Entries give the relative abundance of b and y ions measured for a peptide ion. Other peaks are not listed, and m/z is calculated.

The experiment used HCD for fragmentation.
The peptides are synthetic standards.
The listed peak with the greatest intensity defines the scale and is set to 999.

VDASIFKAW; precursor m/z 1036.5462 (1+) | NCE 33
<pre>
(205.097,83) y1
(215.103,466) b2
(276.134,150) y2
(286.140,533) b3
(373.172,999) b4
(404.229,932) y3
(486.256,433) b5
(551.298,450) y4
(633.324,133) b6
(664.382,67) y5
(751.414,33) y6
(761.419,83) b7
(822.451,83) y7
(832.456,916) b8
</pre>

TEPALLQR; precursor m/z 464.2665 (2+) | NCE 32
<pre>
(175.119,70) y1
(231.098,160) b2
(303.178,50) y2
(349.221,539) y6++
(416.262,150) y3
(529.346,350) y4
(600.383,370) y5
(697.436,999) y6
</pre>

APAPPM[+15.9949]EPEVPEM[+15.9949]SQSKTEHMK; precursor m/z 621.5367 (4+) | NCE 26
<pre>
(147.113,30) y1
(169.097,30) b2
(240.134,30) b3
(330.168,10) y8+++
(337.187,10) b4
(434.240,30) b5
(483.555,450) y12+++
(516.578,60) y13+++
(581.275,40) b6
(591.943,150) y15+++
(611.781,30) y10++
(645.302,20) y5
(676.303,50) y11++
(710.318,180) b7
(716.320,30) y18+++
(724.829,999) y12++
(748.671,20) y19+++
(772.350,20) y20+++
(774.363,100) y13++
(838.885,30) y14++
(887.411,110) y15++
(936.413,350) b9
(1035.482,90) b10
</pre>